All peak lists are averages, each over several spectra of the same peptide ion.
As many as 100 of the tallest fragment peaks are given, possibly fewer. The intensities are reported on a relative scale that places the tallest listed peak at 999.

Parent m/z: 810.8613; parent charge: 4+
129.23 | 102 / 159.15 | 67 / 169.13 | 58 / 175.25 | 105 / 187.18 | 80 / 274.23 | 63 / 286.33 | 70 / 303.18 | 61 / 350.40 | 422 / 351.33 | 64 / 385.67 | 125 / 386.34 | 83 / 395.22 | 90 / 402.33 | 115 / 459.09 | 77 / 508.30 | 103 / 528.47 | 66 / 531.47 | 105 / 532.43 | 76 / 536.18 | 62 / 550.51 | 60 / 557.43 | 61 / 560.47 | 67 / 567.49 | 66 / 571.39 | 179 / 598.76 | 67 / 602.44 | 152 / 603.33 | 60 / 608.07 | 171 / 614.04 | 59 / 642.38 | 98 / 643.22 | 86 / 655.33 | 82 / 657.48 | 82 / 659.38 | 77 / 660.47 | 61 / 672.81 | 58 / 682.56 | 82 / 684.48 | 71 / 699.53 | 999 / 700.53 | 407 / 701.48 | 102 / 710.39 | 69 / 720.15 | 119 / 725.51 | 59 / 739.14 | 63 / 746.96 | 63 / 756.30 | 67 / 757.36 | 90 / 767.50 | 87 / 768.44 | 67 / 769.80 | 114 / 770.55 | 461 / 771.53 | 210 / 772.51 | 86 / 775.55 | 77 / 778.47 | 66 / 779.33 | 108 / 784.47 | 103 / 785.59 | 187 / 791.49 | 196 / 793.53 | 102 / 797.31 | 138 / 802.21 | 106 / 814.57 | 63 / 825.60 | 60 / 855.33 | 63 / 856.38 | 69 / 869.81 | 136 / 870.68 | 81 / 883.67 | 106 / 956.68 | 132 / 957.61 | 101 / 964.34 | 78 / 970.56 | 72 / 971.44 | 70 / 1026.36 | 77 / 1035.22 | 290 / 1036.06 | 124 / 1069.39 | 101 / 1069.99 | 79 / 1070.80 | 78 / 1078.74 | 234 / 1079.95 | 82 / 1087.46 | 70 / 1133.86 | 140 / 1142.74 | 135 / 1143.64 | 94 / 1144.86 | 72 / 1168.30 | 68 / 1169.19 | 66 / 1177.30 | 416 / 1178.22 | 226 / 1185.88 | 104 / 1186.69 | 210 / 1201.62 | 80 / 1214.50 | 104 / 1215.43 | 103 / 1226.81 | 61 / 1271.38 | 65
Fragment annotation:
129.23,y1-H2O
286.33,y2-NH3
350.40,y6^2
395.22,b4
402.33,y3
508.30,b5
531.47,y4
550.51,b10^2
602.44,y5
603.33,y5+i
608.07,b11^2
655.33,b6
657.48,b12^2
699.53,y6
700.53,y6+i
770.55,y7
771.53,y7+i
784.47,b7
855.33,b8
883.67,b16^2
956.68,y9
957.61,y9+i
970.56,b18^2
1035.22,b19^2
1078.74,b20^2
1186.69,b22^2
1214.50,b11
Candidate: AADHIM[Oxidation]EAEDDVDAEHSSESQ[Deamidated]SVAPAEVRK (99%)
Calculated mass: 3239.4161 Da; Matched intensity: 43%; Order not fixed by the main ion series: A1-H4, E9-D10, D13-H16, V28-K30

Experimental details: The material is from Zea mays. Ion dissociation was performed by HCD. Fragment m/z values are accurate only to about 0.5.